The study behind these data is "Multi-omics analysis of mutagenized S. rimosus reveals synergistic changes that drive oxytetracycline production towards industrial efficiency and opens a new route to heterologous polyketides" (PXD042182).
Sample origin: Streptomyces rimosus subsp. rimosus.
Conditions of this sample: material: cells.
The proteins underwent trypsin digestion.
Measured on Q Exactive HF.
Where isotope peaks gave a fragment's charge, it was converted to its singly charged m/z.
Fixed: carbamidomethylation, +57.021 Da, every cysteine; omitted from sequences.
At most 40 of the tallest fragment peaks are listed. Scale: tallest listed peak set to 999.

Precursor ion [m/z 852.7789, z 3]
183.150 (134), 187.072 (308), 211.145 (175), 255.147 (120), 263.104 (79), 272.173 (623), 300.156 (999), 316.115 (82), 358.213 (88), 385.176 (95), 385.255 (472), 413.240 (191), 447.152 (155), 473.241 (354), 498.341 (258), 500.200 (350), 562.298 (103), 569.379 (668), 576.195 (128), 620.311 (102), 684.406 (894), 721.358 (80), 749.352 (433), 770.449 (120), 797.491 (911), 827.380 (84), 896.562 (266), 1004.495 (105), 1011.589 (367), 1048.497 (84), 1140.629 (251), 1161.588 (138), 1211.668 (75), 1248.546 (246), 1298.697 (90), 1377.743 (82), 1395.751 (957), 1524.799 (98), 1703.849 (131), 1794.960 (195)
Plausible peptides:
1) GEILPLFDFEPSAEDVLDALLPR | secure, 99%
Modifications: none
Theoretical neutral mass: 2555.3159 Da
Matched intensity: 88%
Residues whose order the peaks leave open: G1-E2, P5-F7, D8-F9, P22-R23
Interpreted peaks: {"internal LP-CO": 183.150, "b2": 187.072, "internal LP": 211.145, "y2-NH3": 255.147, "internal FD": 263.104, "y2": 272.173, "b3": 300.156, "internal AED": 316.115, "internal PLF": 358.213, "internal EPSA": 385.176, "y3": 385.255, "b4": 413.240, "internal PLFD": 473.241, "y4": 498.341, "internal PSAED": 500.200, "y5": 569.379, "internal PLFDF": 620.311, "y6": 684.406, "internal PLFDFE": 749.352, "b7": 770.449, "y7": 797.491, "y8": 896.562, "y9": 1011.589, "y10": 1140.629, "b10": 1161.588, "y11": 1211.668, "y12": 1298.697, "y13-H2O": 1377.743, "y13": 1395.751, "y14": 1524.799}